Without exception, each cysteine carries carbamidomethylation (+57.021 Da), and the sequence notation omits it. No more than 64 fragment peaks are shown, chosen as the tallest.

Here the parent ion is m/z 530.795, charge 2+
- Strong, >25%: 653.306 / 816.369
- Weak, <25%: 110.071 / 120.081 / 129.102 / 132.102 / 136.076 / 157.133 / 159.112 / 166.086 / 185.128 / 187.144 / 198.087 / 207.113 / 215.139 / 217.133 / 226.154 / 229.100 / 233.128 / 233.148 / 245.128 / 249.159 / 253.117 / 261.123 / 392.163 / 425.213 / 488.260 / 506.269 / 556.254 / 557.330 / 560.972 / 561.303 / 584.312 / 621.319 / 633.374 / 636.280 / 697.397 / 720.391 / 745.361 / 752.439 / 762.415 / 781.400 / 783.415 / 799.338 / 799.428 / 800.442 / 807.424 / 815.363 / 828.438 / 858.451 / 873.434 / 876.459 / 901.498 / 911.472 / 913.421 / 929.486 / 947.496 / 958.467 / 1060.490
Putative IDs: {"LANERLMTL": "99%"}
Share of listed intensity explained: 22%; Cleavages seen: 8 of 8; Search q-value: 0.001; Neutral mass: 1059.575 Da; Stretches of unproven order: none
Fragment ions: y1 132.102; y2 233.148; y5 633.374; y6 762.415; y7 876.459; y8 947.496; b2 185.128; b5 584.312; b6 697.397; b7 828.438; b8 929.486; y2-H2O 215.139; y7-H2O 858.451; b8-H2O 911.472; a2 157.133; a7 800.442

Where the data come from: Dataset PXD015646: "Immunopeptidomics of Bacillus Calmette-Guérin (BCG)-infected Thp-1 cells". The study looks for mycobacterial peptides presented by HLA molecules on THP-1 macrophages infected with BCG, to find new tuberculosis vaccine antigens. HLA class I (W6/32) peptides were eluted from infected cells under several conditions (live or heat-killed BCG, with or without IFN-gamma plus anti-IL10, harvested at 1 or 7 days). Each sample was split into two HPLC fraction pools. Sample details: organism: Homo sapiens infected with Mycobacterium bovis BCG; strain: THP-1; material: macrophage-like cells (PMA-differentiated); treatment: infection with BCG-GFP; extract: HLA class I-bound peptides (W6/32 immunoprecipitation); fraction: pooled even HPLC fractions. Protease: none. The spectra were recorded on Orbitrap Fusion Lumos.